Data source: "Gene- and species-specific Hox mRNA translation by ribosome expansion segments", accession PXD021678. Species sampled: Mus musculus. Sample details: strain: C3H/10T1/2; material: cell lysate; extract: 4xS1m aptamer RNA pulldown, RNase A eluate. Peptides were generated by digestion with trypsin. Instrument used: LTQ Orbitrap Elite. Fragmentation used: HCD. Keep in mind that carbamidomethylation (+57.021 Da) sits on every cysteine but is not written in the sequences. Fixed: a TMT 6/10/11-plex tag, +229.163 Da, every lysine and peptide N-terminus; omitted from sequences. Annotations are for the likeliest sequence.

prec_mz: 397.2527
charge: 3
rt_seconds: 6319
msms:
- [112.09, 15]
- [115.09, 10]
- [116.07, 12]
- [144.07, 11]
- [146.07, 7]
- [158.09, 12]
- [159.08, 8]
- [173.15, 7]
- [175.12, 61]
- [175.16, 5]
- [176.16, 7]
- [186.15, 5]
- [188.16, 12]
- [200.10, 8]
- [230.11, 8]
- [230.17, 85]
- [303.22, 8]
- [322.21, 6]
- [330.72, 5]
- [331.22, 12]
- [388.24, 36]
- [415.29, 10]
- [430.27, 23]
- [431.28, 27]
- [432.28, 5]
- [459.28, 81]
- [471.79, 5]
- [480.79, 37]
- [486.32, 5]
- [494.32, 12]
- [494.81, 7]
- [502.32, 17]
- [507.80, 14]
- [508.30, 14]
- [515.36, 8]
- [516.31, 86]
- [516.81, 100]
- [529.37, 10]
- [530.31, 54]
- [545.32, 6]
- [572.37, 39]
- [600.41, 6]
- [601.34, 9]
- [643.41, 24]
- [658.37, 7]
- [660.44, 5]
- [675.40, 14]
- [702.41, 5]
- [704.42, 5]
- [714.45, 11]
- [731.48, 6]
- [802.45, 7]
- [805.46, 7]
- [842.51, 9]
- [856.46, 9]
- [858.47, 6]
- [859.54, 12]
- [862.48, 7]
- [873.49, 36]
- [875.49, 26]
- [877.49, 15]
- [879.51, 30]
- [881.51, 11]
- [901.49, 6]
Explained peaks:
* 175.12 = y1+
* 660.44 = y4+
* 330.72 = y4++
* 731.48 = y5+
* 859.54 = y7+
* 430.27 = y7++
* 331.22 = b1+
* 388.24 = b2+
* 459.28 = b3+
* 530.31 = b4+
* 601.34 = b5+
* 658.37 = b6+
* 158.09 = y1-NH3+
* 515.36 = y2-NH3+
* 572.37 = y3-NH3+
* 643.41 = y4-NH3+
* 322.21 = y4-NH3++
* 714.45 = y5-NH3+
* 842.51 = y7-NH3+
* 303.22 = a1+
* 431.28 = a3+
* 502.32 = a4+
* 200.10 = GAA internal
* 486.32 = AGK internal
* 112.09 = imm(R-NH3)
* 230.17 = cleaved tag
Peptide call: TGAAAGKR
Assignment confidence: near certain
Mods: only the fixed ones; Calculated monoisotopic mass: 1188.7344 Da; Precursor mass error: +1.5 ppm; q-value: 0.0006; Protein: Histone H1.3 (H1-3, P43277); Position in protein: 27-34; Neutral mass: 1188.736 Da; Residues whose order the peaks leave open: none